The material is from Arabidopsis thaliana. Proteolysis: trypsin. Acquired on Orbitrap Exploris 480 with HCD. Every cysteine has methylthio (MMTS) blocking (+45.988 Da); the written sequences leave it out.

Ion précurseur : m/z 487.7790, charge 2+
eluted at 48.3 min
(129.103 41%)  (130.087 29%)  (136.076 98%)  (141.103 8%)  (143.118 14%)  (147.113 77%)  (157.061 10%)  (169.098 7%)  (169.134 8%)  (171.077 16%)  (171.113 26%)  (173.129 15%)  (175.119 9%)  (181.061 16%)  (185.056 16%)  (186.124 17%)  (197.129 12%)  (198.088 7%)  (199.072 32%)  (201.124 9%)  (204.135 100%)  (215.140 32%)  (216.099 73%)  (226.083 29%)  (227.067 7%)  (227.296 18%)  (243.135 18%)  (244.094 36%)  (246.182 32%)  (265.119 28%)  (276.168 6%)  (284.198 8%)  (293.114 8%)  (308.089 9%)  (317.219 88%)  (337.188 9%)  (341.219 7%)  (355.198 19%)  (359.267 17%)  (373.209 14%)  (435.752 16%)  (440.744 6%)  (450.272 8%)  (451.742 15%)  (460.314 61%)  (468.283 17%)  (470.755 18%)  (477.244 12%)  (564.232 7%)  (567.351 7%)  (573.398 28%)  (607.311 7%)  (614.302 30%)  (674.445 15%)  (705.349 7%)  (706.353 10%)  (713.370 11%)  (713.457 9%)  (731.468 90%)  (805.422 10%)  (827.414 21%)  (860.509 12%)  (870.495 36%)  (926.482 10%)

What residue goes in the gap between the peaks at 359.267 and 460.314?
Between the peaks lies a gap of 101.047, matching threonine (T), for which the residue mass is 101.048.

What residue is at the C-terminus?
Residue: lysine (K).

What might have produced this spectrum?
{"NEGTITLVK": "99%"}

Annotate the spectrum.
129.10 (y1-H2O), 130.09 (y1-NH3), 147.11 (y1), 216.10 (a2), 226.08 (b2-H2O), 227.07 (b2-NH3), 244.09 (b2), 246.18 (y2), 359.27 (y3), 373.21 (int(GTIT)), 460.31 (y4), 573.40 (y5), 674.45 (y6), 713.46 (y7-H2O), 731.47 (y7), 860.51 (y8)

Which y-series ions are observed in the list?
y1, y2, y3, y4, y5, y6, y7 and y8.

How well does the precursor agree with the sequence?
Theory gives m/z 487.7795; the error is then -1.0 ppm.

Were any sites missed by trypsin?
No.